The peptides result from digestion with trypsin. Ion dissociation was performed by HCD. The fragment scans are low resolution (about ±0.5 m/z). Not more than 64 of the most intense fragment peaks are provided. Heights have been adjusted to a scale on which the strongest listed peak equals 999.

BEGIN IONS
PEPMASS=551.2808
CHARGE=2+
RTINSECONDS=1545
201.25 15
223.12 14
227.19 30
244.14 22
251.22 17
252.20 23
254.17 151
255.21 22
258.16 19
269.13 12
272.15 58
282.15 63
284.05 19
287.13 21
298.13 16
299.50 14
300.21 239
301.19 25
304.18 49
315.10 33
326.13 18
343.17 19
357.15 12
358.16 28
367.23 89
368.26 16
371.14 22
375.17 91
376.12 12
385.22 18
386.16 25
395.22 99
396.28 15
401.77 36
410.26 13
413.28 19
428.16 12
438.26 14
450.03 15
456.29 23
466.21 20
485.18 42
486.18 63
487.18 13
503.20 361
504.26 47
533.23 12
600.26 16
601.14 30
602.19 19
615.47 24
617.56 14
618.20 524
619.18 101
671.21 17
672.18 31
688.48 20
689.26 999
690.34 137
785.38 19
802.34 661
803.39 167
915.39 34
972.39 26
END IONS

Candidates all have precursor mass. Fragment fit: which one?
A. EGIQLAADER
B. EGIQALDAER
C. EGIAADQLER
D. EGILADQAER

Best fit: D

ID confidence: 0.99
Peak annotations:
y2+: 304.18
y3+: 375.17
y4+: 503.20
y5+: 618.20
y6+: 689.26
y7+: 802.34
y7++: 401.77
y8+: 915.39
y9+: 972.39
b3+: 300.21
y2-NH3+: 287.13
y3-NH3+: 358.16
y4-H2O+: 485.18
y4-NH3+: 486.18
y5-NH3+: 601.14
y6-NH3+: 672.18
b3-H2O+: 282.15
b4-H2O+: 395.22
b5-H2O+: 466.21
a3+: 272.15
a5+: 456.29
y3+ isotope: 376.12
b4-H2O+ isotope: 396.28
y4-NH3+ isotope: 487.18
y4+ isotope: 504.26
y5+ isotope: 619.18
y6+ isotope: 690.34
y7+ isotope: 803.39